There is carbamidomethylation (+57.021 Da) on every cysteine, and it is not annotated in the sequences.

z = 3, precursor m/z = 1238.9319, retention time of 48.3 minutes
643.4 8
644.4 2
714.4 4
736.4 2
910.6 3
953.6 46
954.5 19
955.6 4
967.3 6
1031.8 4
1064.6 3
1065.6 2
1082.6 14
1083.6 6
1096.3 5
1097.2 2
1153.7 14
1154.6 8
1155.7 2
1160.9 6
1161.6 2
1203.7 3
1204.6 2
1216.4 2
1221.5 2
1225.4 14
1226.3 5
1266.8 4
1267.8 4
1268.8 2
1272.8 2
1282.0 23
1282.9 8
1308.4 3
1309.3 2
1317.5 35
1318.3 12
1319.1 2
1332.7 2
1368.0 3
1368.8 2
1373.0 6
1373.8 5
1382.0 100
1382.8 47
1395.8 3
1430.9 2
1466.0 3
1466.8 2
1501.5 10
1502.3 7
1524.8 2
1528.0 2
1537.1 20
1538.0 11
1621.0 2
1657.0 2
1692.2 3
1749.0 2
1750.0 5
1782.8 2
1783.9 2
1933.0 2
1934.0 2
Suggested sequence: ISMNLHGLTHVEQCQAIEEEELAEPAAAPAAADAK 0.99
Molecular formula: C157H252N44O56S2; Matched intensity: 69%; Bonds covered: 14 of 34; Species: Chlamydomonas reinhardtii; Order taken from the database: I1-V11, Q13-A16, P25-A26, P29-K35
Assigned peaks: y7 = 643.4, y7 isotope = 644.4, y8 = 714.4, b7-NH3 = 736.4, b16++ = 910.6, y11 = 953.6, y11 isotope = 954.5, b18++ = 1031.8, y12-H2O = 1064.6, y12 = 1082.6, y12 isotope = 1083.6, b19++ = 1096.3, y13 = 1153.7, y13 isotope = 1154.6, b11 = 1203.7, b11 isotope = 1204.6, b21++ = 1225.4, y14 = 1266.8, y14 isotope = 1267.8, b22++ = 1282.0, b23++ = 1317.5, b12 = 1332.7, b24++ = 1382.0, y15 = 1395.8, b26++ = 1466.0, b27++ or y29-H2O++ = 1501.5, y16 = 1524.8, b28++ = 1537.1, y18 = 1782.8, y18 isotope = 1783.9, b17 = 1933.0, b17 isotope = 1934.0

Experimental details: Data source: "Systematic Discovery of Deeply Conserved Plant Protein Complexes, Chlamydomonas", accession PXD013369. This sample is of Chlamydomonas reinhardtii origin. Recorded for this sample: run type: fraction series; material: whole cells; fraction: 50. Proteolytic enzyme: trypsin. Fragmentation was done with CID. Fragment masses are of low resolution, good to about 0.5 m/z.